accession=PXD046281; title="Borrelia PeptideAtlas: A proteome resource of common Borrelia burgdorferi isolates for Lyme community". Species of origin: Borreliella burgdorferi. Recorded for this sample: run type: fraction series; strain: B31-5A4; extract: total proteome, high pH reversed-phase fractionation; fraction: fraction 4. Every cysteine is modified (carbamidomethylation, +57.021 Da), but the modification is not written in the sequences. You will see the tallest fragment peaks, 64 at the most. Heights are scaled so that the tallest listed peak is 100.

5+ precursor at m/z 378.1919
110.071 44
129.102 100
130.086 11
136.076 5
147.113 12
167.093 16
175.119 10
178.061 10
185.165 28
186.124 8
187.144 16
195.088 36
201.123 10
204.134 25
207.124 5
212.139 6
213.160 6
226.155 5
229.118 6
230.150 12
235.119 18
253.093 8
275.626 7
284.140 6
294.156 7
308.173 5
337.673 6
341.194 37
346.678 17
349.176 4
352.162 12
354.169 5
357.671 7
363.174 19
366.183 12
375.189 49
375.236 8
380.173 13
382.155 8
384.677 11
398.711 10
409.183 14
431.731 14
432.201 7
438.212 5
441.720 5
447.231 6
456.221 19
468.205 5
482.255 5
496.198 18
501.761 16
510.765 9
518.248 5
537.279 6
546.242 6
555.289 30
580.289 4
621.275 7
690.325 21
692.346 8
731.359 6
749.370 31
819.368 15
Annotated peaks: 110.071 is Imm-H; 129.102 is y1-H2O; 130.086 is y1-NH3; 147.113 is y1; 167.093 is internal GH-CO; 186.124 is y2-H2O; 195.088 is internal GH; 204.134 is y2; 207.124 is internal PH-CO; 226.155 is internal KP; 235.119 is internal PH; 253.093 is internal DH; 294.156 is internal GHV; 308.173 is internal IGH; 337.673 is y6-H2O^2; 341.194 is y3; 346.678 is y6^2; 352.162 is internal HVD; 366.183 is y7-H2O^2; 375.189 is y7^2; 382.155 is internal PHM(+15.99); 409.183 is internal GHVD; 431.731 is y8^2; 438.212 is y4-H2O; 456.221 is y4; 482.255 is y9^2; 496.198 is internal PHM(+15.99)N; 501.761 is y10-H2O^2; 510.765 is y10^2; 537.279 is y5-H2O; 555.289 is y5; 692.346 is y6; 731.359 is y7-H2O; 749.370 is y7
Peptide matches: {"(+42.01)-TKPHM(+15.99)NVGTIGHVDHGK as its M+1 isotope": 0.60, "(+42.01)-TKPHM(+15.99)N(+0.98)VGTIGHVDHGK": 0.30}